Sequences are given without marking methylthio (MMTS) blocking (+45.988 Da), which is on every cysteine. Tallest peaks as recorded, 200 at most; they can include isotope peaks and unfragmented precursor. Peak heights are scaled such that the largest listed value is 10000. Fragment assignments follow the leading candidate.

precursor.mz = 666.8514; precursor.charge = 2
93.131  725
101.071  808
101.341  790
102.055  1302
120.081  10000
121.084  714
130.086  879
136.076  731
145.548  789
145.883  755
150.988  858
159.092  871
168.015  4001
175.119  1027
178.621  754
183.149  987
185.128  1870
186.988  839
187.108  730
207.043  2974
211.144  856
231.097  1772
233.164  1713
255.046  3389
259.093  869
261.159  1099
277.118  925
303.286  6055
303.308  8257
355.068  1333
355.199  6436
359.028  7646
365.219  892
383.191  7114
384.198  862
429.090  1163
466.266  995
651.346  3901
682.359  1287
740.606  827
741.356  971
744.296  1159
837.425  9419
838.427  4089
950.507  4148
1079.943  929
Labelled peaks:
101.071 immonium Q
120.081 immonium F
121.084 immonium F 13C
130.086 y1-NH3
159.092 immonium W
355.199 a4
365.219 y3
383.191 b4
384.198 b4 13C
466.266 y4
651.346 y6
682.359 b6
837.425 y7
838.427 y7 13C
950.507 y8
Hits:
1) [Gln->pyro-Glu]-QSALLWNATFAK 0.90
Calculated mass: 1331.6874 Da | Intensity explained: 47% | Cleavages seen: 5 of 11 | Protein match: Telomere-associated protein RIF1 (Rif1, Q6PR54) | Protein positions: 927-938 | Organism: Mus musculus | Precursor neutral mass: 1331.688 Da | Order not fixed by the main ion series: Q1-L4, N7-A8, F10-K12

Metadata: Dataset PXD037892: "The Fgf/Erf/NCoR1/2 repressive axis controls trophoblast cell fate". The sample was sourced from Mus musculus. Experimental condition: strain: TSGFP trophoblast stem cell line; material: trophoblast stem cells; genotype: Tbl1x-3xFlag overexpression; treatment: PD0325901; dose: 3 µM; extract: anti-FLAG co-immunoprecipitation of nuclear extract, on-bead digest; method: Q Exactive HF. Protein cleavage by trypsin. Precursor fragmentation: HCD.